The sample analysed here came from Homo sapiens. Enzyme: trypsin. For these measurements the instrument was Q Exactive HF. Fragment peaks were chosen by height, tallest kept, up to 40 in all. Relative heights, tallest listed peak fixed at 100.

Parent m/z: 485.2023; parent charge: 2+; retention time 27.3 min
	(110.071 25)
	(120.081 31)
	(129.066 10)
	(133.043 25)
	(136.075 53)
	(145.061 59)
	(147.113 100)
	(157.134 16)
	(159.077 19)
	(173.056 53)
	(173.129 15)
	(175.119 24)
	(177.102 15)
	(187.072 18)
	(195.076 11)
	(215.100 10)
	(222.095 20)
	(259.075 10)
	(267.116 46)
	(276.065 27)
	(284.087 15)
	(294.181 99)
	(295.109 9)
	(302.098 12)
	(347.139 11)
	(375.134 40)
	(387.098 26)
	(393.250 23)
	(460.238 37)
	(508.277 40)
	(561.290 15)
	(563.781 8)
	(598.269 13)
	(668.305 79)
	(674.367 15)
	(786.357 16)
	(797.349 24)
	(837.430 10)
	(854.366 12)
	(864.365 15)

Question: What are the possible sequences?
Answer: DGEC(+57.02)DVFK
Estimated probability: 99%

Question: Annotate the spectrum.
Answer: y1 = 147.113, y2 = 294.181, y5 = 668.305, a2 = 145.061, b2 = 173.056, y4 = 508.277, internal C(+57.02)DV = 375.134, imm F = 120.081, internal C(+57.02)D = 276.065, imm C(cam) = 133.043, y6 = 797.349, y3 = 393.250, internal GE-CO = 159.077, internal GE = 187.072, b3-H2O = 284.087, y7 = 854.366, b3 = 302.098, internal DV = 215.100

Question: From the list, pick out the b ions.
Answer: b2 and b3.

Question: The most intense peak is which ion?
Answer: The ion y1 accounts for m/z 147.113: the last residue (K), charge 1+.

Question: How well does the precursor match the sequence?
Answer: The calculated m/z equals 485.2028; accordingly, the error equals -0.9 ppm.

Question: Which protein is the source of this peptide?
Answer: Discoidin, CUB and LCCL domain-containing protein 2 (DCBLD2, Q96PD2), residues 765 to 772.